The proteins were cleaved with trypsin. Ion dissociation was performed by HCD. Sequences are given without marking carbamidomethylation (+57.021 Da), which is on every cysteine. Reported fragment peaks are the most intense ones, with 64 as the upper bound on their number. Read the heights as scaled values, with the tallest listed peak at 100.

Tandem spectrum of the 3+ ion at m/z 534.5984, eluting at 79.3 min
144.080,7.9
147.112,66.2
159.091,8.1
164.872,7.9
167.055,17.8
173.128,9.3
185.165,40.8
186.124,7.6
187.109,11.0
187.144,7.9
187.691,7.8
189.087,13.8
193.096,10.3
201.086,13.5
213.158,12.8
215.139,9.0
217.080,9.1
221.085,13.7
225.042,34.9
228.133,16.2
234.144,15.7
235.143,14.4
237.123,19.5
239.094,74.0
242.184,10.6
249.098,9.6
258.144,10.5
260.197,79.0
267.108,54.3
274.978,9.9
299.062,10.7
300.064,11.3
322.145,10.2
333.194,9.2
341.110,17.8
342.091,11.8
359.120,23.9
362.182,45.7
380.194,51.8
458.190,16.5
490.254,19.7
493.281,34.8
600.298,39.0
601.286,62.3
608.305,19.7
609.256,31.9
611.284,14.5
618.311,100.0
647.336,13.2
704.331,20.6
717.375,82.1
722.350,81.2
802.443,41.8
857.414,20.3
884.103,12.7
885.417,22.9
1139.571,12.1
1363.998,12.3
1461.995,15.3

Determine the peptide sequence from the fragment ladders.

Converting the precursor at m/z 534.5984 (3+) to neutral mass gives 1600.773 Da.

y series | from C-terminus | start H2O + H+ (19.018):
y1 147.112: +128.094 = K
y2 260.197: +113.085 = L/I
y4 490.254: +230.057 = possibly D + D
y5 618.311: +128.057 = Q
y6 717.375: +99.064 = V
Delta (MH+ - last y): 884.41 = a gap of unknown composition

Series: b; read from: N-terminus; start: a proton (1.007):
b2 267.108: +266.101 = a mass that would fit E + H
b3 380.194: +113.086 = L/I
b4 493.281: +113.087 = L/I
b5 608.305: +115.024 = D
b ion 722.350: +114.045 = possibly N, or G + G
b ion 885.417: +163.067 = Y

Combined: [266.101 Da]LLD[114.045 Da]YVQ[230.057 Da]LK. These steps give only the mass of each gap. L = Leu or Ile.

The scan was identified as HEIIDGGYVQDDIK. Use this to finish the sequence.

The gap of 266.101 is HE, calculated 266.102.
The gap of 114.045 is GG, calculated 114.043.
The gap of 230.057 is DD, calculated 230.054.
Whole peptide: calculated 1600.773 Da, measured 1600.773.

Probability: 0.99
Annotated peaks: 147.11 -> y1, 228.13 -> internal VQ, 249.10 -> b2-H2O, 260.20 -> y2, 267.11 -> b2, 359.12 -> internal QDD, 362.18 -> b3-H2O, 380.19 -> b3, 458.19 -> internal VQDD, 490.25 -> y4, 493.28 -> b4, 600.30 -> y5-H2O, 601.29 -> y5-NH3, 608.31 -> b5, 618.31 -> y5, 704.33 -> b7-H2O, 717.38 -> y6, 722.35 -> b7, 857.41 -> a8, 885.42 -> b8